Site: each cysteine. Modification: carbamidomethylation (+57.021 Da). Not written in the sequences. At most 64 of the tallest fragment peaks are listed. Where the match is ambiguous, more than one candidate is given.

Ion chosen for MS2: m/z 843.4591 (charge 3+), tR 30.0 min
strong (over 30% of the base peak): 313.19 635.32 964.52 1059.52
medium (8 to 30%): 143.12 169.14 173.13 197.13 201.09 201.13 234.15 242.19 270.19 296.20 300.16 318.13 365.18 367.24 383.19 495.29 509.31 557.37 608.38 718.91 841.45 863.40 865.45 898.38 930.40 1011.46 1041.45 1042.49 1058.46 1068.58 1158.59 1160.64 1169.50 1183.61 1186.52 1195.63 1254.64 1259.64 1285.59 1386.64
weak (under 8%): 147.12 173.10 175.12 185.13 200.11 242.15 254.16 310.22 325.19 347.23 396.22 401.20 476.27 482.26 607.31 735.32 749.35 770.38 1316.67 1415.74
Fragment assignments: 841.45: y8; 865.45: b9; 964.52: b10; 1068.58: y11; 1160.64: b12; 1183.61: y12; 1254.64: y13
Best match: VSTLAAQHGVPVIADGGISNSGHIVK selected as M+1 (0.40)

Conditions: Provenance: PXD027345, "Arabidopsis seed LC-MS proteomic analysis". The sample derives from Arabidopsis thaliana. Recorded for this sample: strain: Columbia-0; material: germinating seeds; genotype: wild type; extract: total protein, chloroform/methanol precipitation, tryptic digest. Digest: trypsin. Instrument: Q Exactive HF (fragmentation by HCD).